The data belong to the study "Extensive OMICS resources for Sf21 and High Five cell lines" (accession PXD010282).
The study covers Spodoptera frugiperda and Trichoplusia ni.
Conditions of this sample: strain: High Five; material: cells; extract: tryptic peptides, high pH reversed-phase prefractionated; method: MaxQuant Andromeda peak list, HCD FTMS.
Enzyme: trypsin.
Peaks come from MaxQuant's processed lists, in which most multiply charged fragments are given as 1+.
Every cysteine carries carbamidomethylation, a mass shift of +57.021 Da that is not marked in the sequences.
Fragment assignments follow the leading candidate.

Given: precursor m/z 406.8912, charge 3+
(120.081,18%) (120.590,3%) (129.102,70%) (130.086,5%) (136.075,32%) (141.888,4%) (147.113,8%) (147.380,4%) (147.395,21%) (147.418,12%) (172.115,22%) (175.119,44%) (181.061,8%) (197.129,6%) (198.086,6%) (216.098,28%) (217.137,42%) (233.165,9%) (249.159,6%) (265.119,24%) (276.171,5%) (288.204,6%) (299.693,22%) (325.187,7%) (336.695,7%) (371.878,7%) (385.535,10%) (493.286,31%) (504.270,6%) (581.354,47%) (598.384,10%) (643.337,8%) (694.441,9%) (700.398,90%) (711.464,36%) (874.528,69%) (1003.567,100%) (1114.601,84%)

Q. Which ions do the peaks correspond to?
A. Y immonium = 136.075 | y1 = 175.119 | b2-H2O = 198.086 | b2 = 216.098 | y5++ = 299.693 | y8-H2O++ = 493.286 | y5-NH3 = 581.354 | y5 = 598.384 | y6-NH3 = 694.441 | y6 = 711.464 | y7 = 874.528 | y8 = 1003.567 | y9-NH3 = 1114.601

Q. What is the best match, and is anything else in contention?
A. SQEYLGPLRR
Confidence: very strong